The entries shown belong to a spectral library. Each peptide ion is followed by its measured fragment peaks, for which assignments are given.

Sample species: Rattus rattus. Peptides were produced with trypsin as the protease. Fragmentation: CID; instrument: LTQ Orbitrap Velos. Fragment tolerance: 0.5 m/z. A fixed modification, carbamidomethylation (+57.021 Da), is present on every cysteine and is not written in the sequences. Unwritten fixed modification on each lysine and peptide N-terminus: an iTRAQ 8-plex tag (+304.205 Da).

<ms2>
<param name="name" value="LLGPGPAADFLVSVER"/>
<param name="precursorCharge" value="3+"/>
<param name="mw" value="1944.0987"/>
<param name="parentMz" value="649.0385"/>
<mz_values>304.24 305.36 403.31 404.33 418.35 420.36 451.43 455.90 460.59 490.29 491.27 509.27 531.40 532.39 533.35 548.88 566.20 571.35 572.41 580.55 588.43 589.38 590.34 602.58 608.51 613.17 616.64 621.51 622.54 656.34 679.15 680.00 702.47 703.48 705.44 708.24 728.71 742.53 743.52 763.25 764.40 772.18 776.50 800.66 812.84 821.77 849.59 850.65 857.30 858.22 861.42 886.38 910.68 911.72 923.61 964.57 965.58 981.62 1022.67 1096.67 1097.65 1150.67 1243.66 1244.64</mz_values>
<intensity_values>12 6 30 7 23 8 7 15 5 100 28 6 31 6 6 48 12 5 6 5 27 91 22 13 26 7 5 6 21 6 94 12 41 12 5 10 92 23 5 22 6 38 12 6 22 5 13 6 19 11 6 8 9 5 13 15 8 5 6 22 9 7 8 6</intensity_values>
<ion>"y2" "" "y3" "y3 isotope" "b1" "b6 2+" "" "b7 2+" "" "y4" "y4 isotope" "y9-H2O 2+" "b2" "b2 isotope" "" "b9 2+" "" "y5-H2O" "y5-NH3" "" "b3" "y5" "y5 isotope" "y11 2+" "" "" "" "" "b10 2+" "" "b11 2+" "" "y6" "y6 isotope" "" "y14 2+" "b12 2+" "b5" "b5 isotope" "b13-H2O 2+" "" "b13 2+" "" "" "" "b14 2+" "y7" "y7 isotope" "" "" "" "b15 2+" "b7" "b7 isotope" "" "y8" "y8 isotope" "b8" "" "b9" "b9 isotope" "" "" ""</ion>
</ms2>
Conf.: 0.99

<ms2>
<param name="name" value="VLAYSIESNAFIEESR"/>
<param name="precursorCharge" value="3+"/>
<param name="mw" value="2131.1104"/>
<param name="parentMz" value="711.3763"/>
<mz_values>262.24 391.30 404.37 410.93 451.44 467.27 468.01 502.21 516.51 517.38 520.27 521.24 522.35 526.89 531.34 540.93 575.30 584.51 588.38 593.38 615.49 632.58 633.38 634.44 659.24 667.82 668.61 676.12 677.11 678.07 736.67 741.80 744.78 750.61 751.63 752.59 759.91 762.35 763.55 780.50 781.50 795.82 797.83 806.93 807.60 820.56 838.70 851.56 852.56 871.83 906.79 933.73 935.91 951.59 952.84 965.56 966.62 979.72 1035.36 1052.60 1053.60 1080.70 1181.65 1182.58</mz_values>
<intensity_values>6 9 6 7 8 12 5 4 6 13 37 5 7 4 4 11 5 4 17 4 4 8 20 4 4 5 4 5 100 8 7 5 4 35 15 6 8 4 4 42 13 4 5 16 13 11 9 16 4 12 8 4 5 8 5 6 4 4 6 11 4 8 5 4</intensity_values>
<ion>"y2" "y3" "b1" "" "" "" "" "" "" "b2" "y4" "y4 isotope" "" "y9 2+" "" "b7 2+" "" "b8 2+" "b3" "" "" "" "y5" "y5 isotope" "" "" "" "" "b10 2+" "" "" "" "" "b11 2+" "" "" "" "" "" "y6" "y6 isotope" "" "" "b12 2+" "" "b5-H2O" "b5" "y7" "y7 isotope" "b13 2+" "" "b6-H2O" "" "b6" "" "y8" "y8 isotope" "b15 2+" "" "y9" "y9 isotope" "b7" "y10" "y10 isotope"</ion>
</ms2>
Conf.: 0.99